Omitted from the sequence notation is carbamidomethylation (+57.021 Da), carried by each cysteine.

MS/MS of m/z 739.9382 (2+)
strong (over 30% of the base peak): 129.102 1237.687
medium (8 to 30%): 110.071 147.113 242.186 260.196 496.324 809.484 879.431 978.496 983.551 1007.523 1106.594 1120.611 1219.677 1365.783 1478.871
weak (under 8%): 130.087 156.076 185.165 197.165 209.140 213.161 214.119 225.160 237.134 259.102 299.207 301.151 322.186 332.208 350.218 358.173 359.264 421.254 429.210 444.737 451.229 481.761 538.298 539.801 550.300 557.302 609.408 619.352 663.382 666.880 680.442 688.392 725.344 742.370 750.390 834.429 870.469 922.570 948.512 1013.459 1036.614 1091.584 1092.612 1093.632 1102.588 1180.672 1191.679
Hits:
#1 LKGSGNLEAIHVIK	almost certain
Modified residues: none
Monoisotopic mass: 1477.8617 Da
Mass error: +0.1 ppm
From protein: T-complex protein 1 subunit beta (Cct2, P80314)
Residues: 190-203
Labelled peaks: 110.071 imm H | 129.102 y1-H2O | 130.087 y1-NH3 | 147.113 y1 | 185.165 int. VI-CO | 209.140 int. HV-CO | 213.161 int. VI | 225.160 b2-NH3 | 237.134 int. HV | 242.186 b2 | 259.102 int. SGN | 260.196 y2 | 299.207 b3 | 322.186 int. AIH | 350.218 int. IHV | 359.264 y3 | 421.254 int. AIHV | 451.229 int. EAIH | 496.324 y4 | 557.302 b6 | 609.408 y5 | 619.352 y12²⁺ | 666.880 b13²⁺ | 680.442 y6 | 809.484 y7 | 870.469 b9 | 922.570 y8 | 983.551 b10 | 1036.614 y9 | 1092.612 a11 | 1093.632 y10 | 1102.588 b11-H2O | 1120.611 b11 | 1180.672 y11 | 1191.679 a12 | 1219.677 b12 | 1237.687 y12 | 1365.783 y13 | 1478.871 prec

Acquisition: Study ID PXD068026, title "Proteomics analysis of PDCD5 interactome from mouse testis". Taxonomy: Mus musculus. The enzyme used for digestion was trypsin. Note that the instrument was Q Exactive Plus. Fragment m/z values are singly charged equivalents where a charge could be assigned, and as recorded otherwise.